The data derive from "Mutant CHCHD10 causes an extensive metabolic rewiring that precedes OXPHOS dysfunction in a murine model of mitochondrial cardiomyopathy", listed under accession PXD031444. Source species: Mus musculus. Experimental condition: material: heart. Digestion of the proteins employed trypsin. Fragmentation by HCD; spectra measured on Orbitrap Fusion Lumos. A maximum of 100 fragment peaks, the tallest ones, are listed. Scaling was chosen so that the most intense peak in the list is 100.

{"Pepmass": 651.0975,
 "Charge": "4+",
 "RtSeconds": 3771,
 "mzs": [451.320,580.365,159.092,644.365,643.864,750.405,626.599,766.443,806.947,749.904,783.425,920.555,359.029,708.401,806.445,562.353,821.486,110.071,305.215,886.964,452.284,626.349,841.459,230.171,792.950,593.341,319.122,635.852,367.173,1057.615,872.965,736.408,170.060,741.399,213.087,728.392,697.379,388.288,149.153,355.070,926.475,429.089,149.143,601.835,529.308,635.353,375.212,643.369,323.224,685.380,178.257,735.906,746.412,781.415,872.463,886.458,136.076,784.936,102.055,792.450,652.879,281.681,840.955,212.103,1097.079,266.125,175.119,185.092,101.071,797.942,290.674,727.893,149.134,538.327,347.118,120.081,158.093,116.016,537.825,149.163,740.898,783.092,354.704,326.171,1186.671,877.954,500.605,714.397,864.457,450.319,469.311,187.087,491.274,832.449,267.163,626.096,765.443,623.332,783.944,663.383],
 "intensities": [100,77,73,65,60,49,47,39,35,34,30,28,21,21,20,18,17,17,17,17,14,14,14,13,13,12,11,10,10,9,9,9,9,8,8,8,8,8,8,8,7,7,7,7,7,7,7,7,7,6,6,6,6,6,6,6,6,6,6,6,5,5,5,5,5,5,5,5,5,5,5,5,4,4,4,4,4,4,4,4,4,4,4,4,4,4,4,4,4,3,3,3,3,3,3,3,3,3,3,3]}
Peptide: [TMTpro]-FQQLVHQM[Oxidation]TELC[Carbamidomethyl]WEK[TMTpro], 90%
Chemical formula: C104[13C]14H183N25[15N]4O32S2 | Theoretical neutral mass: 2600.3376 Da | Precursor error: +8.9 ppm | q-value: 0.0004 | From protein: Mitochondrial import inner membrane translocase subunit Tim8 A (Timm8a1, Q9WVA2) | Position in protein: 32-46 | Measured neutral mass: 2600.361 Da
Assigned peaks:
- immonium Q, 101.07
- immonium E, 102.06
- immonium H, 110.07
- immonium F, 120.08
- immonium W, 159.09
- y2-H2O(2+), 281.68
- tag ion, 305.22
- y3-NH3(2+), 375.21
- y1, 451.32
- b1, 452.28
- b6(2+), 529.31
- y2-H2O, 562.35
- y2, 580.37
- b7(2+), 593.34
- b3, 708.40
- y3, 766.44
- b4, 821.49
- b5, 920.56
- y4, 926.48
- b6, 1057.62